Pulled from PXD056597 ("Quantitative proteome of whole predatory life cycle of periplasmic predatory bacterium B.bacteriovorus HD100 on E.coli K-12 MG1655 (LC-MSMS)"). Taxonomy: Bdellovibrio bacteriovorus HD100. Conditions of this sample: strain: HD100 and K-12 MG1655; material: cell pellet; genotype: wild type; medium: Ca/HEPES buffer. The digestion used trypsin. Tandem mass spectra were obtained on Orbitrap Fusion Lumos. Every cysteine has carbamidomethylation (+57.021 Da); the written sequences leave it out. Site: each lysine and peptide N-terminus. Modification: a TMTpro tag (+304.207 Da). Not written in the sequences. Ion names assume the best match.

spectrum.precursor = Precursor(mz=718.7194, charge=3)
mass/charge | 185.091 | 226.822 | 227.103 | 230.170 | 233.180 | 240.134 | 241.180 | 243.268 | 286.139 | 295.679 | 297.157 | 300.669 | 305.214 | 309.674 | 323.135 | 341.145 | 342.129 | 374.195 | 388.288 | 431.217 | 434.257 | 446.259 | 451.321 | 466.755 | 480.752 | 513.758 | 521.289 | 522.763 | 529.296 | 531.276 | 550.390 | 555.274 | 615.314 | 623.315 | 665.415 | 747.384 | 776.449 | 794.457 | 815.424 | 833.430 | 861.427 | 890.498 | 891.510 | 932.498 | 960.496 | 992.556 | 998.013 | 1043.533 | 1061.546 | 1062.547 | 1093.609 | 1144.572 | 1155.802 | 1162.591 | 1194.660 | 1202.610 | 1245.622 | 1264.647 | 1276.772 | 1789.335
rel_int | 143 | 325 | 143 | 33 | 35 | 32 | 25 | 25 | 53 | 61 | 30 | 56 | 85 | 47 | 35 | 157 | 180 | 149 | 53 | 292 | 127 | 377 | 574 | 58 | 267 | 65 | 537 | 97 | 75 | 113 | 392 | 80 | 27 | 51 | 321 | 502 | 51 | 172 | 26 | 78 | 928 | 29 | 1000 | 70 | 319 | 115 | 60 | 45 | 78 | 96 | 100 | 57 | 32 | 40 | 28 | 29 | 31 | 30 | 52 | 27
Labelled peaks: y1 at 451.321, y2 at 550.390, y3 at 665.415, y4 at 794.457, y5 at 891.510, y5^2 at 446.259, y6 at 992.556, y7 at 1093.609, y8 at 1194.660, b1 at 434.257, b2 at 521.289, b4 at 747.384, b5 at 861.427, b6 at 960.496, b7 at 1061.546, b8 at 1162.591, y4-H2O at 776.449, b7-H2O at 1043.533, b8-H2O at 1144.572, b9-H2O at 1245.622, a5 at 833.430, a6 at 932.498, int(SP) at 185.091, int(PE) at 227.103, int(PEN-H2O) at 323.135, int(PEN) at 341.145, int(PED) at 342.129, intact tag at 305.214, b7 13C at 1062.547
Match: ESPENVTTTPEDVK (99%)
Modified residues: only the fixed ones; Mass error: +0.7 ppm; From protein: Glycerol-3-phosphate dehydrogenase (glpD, Q6MR87); Species: Bdellovibrio bacteriovorus; Precursor neutral mass: 2153.136 Da; Order taken from the database: P3-E4